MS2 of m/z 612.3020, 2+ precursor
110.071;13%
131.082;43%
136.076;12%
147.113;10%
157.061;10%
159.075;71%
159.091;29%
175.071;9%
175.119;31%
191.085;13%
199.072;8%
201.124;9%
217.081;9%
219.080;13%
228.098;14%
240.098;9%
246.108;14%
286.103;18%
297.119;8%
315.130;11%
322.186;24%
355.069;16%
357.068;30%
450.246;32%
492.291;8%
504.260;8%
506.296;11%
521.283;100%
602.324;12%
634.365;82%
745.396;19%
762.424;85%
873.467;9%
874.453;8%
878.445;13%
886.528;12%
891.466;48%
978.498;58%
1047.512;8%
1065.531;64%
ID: SASSEQLAQFR
Confidence: high
Mods: none
Molecular formula: C51H82N16O19
Calculated mass: 1222.5942 Da
Precursor error: -3.9 ppm
Explained intensity: 75%
Backbone bonds with an ion: 9 of 10
Residues the ladder does not order: S1-A2
Peak labels:
  175.119 y1+
  322.186 y2+
  450.246 y3+
  521.283 y4+
  634.365 y5+
  762.424 y6+
  891.466 y7+
  978.498 y8+
  1065.531 y9+
  159.075 b2+
  246.108 b3+
  504.260 y4-NH3+
  745.396 y6-NH3+
  1047.512 y9-H2O+
  228.098 b3-H2O+
  315.130 b4-H2O+
  131.082 a2+
  157.061 int SS-H2O
  175.071 int SS
  199.072 int SE-H2O
  217.081 int SE

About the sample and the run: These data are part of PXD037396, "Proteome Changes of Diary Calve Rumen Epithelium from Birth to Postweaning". Organism(s): Bos taurus. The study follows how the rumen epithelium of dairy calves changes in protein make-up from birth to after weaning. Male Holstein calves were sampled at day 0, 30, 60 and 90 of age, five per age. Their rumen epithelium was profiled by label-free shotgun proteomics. Recorded for this sample: strain: Holstein; material: rumen epithelium. Protease for the digest: trypsin. Recorded with HCD fragmentation (instrument: Q Exactive HF).